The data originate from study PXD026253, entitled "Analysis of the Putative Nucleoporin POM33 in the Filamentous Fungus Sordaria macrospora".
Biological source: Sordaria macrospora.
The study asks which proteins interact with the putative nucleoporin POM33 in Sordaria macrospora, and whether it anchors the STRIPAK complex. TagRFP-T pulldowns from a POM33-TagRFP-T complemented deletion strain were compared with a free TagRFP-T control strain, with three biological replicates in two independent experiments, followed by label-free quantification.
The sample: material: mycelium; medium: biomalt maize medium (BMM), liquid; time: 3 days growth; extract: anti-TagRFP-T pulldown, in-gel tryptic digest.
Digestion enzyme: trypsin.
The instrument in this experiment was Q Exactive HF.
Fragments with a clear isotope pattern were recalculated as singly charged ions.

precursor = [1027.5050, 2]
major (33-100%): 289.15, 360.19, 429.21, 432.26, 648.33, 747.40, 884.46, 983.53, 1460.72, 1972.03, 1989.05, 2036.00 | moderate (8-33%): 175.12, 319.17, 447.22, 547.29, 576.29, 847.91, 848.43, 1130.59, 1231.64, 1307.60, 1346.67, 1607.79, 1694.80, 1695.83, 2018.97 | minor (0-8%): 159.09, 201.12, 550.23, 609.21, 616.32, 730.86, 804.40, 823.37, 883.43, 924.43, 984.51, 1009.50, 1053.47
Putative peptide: [Formyl]-IFASFNDTFVHVTDLSGR
Assignment confidence: very likely
Precursor error: +2.4 ppm; Species: Sordaria macrospora; Residues the ladder does not order: I1-F2, S16-G17
Marked peaks: 175.12 -> y1, 201.12 -> int. VT, 289.15 -> b2, 319.17 -> y3, 360.19 -> b3, 429.21 -> b4-H2O, 432.26 -> y4, 447.22 -> b4, 547.29 -> y5, 576.29 -> b5-H2O, 616.32 -> y11 2+, 648.33 -> y6, 730.86 -> y13 2+, 747.40 -> y7, 804.40 -> y14 2+, 823.37 -> b7, 847.91 -> y15 2+, 883.43 -> y16 2+, 884.46 -> y8, 983.53 -> y9, 1053.47 -> b9-H2O, 1130.59 -> y10, 1231.64 -> y11, 1307.60 -> b11, 1346.67 -> y12, 1460.72 -> y13, 1607.79 -> y14, 1694.80 -> y15